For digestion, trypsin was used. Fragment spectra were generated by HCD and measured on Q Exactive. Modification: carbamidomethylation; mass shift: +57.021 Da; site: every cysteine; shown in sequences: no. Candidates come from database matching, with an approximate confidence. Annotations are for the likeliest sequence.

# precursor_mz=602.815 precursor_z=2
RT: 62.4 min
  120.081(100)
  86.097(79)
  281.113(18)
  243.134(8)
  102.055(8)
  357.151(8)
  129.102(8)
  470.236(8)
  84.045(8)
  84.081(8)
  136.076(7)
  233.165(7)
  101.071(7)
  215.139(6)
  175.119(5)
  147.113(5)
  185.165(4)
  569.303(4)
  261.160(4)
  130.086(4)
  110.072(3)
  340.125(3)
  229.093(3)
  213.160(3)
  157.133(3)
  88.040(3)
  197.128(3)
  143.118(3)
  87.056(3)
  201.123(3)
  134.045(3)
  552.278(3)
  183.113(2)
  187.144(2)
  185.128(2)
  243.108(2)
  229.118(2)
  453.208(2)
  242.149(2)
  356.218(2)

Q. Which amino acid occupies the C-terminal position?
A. Aspartate (D).

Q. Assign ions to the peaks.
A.
y1 +D 134.045
y2 +F 281.113
b2 +NN 229.093
b3 +Q 357.151
b4 +L 470.236
b5 +V 569.303
b3-NH3 340.125
b4-NH3 453.208
b5-NH3 552.278
a1 87.056
internal LV-CO 185.165
internal LV 213.160
internal IE-CO 215.139
internal LF-CO 233.165
internal QL 242.149
internal NQ 243.108
internal IE 243.134
internal LF 261.160
internal IEL 356.218
imm E-H2O 84.045
imm L/I 86.097
imm D 88.040
imm Q 101.071
imm E 102.055
imm F 120.081

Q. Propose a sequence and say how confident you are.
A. NNQLVIELFD, probability 0.99

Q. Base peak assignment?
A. The ion observed at m/z 120.081 is imm F. It represents the immonium ion of phenylalanine.

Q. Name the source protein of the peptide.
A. Lipoprotein (VSAL_I1559, B6ELS6), residues 174 to 183.